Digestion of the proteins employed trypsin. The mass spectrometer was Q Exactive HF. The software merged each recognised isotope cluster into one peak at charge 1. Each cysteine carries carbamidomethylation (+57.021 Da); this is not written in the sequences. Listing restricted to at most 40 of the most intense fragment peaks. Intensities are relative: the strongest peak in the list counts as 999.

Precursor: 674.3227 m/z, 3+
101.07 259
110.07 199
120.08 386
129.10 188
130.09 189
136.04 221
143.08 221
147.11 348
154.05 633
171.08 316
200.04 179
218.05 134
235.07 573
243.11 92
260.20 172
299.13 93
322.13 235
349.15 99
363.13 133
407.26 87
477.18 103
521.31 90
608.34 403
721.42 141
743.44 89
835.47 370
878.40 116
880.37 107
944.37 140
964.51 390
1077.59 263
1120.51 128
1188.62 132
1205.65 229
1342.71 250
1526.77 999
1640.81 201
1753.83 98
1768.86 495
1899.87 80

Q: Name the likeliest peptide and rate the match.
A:
1) SM[Oxidation]QNW[Oxidation]HQLENLSNFIK (confidence 90%)

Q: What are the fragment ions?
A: imm Q at 101.07; imm H at 110.07; imm F at 120.08; y1-H2O at 129.10; y1-NH3 at 130.09; y1 at 147.11; b2-CH4SO at 171.08; b2 at 235.07; internal QN at 243.11; y2 at 260.20; b3-CH4SO at 299.13; internal SNF at 349.15; b3 at 363.13; y3 at 407.26; b4 at 477.18; y4 at 521.31; y5 at 608.34; y6 at 721.42; y7 at 835.47; b7-CH4SO at 880.37; b7 at 944.37; y8 at 964.51; y9 at 1077.59; y10-NH3 at 1188.62; y10 at 1205.65; y11 at 1342.71; y12-H2O at 1526.77; y13-H2O at 1640.81; y14-H2O at 1768.86

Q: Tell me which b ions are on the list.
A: b2, b3, b4 and b7.

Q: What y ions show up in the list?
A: y1, y2, y3, y4, y5, y6, y7, y8, y9, y10 and y11.